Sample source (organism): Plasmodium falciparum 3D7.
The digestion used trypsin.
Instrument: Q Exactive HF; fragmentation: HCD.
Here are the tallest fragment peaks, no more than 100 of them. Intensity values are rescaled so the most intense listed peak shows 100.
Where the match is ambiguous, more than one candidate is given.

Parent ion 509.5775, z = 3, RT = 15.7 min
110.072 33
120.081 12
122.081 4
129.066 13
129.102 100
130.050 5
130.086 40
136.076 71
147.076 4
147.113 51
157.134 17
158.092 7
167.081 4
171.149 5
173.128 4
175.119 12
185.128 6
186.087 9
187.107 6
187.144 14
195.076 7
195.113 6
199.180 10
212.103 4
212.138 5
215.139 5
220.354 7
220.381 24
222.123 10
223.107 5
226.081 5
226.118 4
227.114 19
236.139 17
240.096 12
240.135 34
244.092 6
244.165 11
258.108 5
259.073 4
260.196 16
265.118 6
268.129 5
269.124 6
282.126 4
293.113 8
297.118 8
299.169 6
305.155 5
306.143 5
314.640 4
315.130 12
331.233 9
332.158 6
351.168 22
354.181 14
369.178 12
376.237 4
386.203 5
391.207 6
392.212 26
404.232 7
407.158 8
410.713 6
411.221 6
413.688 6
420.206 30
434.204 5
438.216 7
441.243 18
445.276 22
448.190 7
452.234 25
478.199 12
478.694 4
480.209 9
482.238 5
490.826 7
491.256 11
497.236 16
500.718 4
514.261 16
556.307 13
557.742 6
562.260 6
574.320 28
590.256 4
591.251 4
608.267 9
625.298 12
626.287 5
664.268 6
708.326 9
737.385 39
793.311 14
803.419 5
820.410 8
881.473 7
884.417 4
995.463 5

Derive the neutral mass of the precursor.
Computed: 1525.711 Da. Method: (m/z − 1.00728) × 3.

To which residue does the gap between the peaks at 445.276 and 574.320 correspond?
The gap is 129.044, which matches glutamate (E), residue mass 129.043.

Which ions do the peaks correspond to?
y1 +K = 147.113; y2 +L = 260.196; y3 +A = 331.233; y4 +N = 445.276; y5 +E = 574.320; y6 +Y = 737.385; y7 +M(+15.99) = 884.417; y1-H2O = 129.102; y1-NH3 = 130.086; y5-H2O = 556.307; y9-NH3^2+ = 562.260; b2-H2O = 240.135; b3-H2O = 369.178; b4-H2O = 497.236; b5-H2O = 625.298; internal ENA-H2O = 297.118; internal NAL = 299.169; internal ENA = 315.130; internal KEQ = 386.203; internal YEN = 407.158; internal KEQQ = 514.261; immonium Y = 136.076

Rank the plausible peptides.
EKEQQM(+15.99)YENALK (99%)

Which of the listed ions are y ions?
y1, y2, y3, y4, y5, y6 and y7.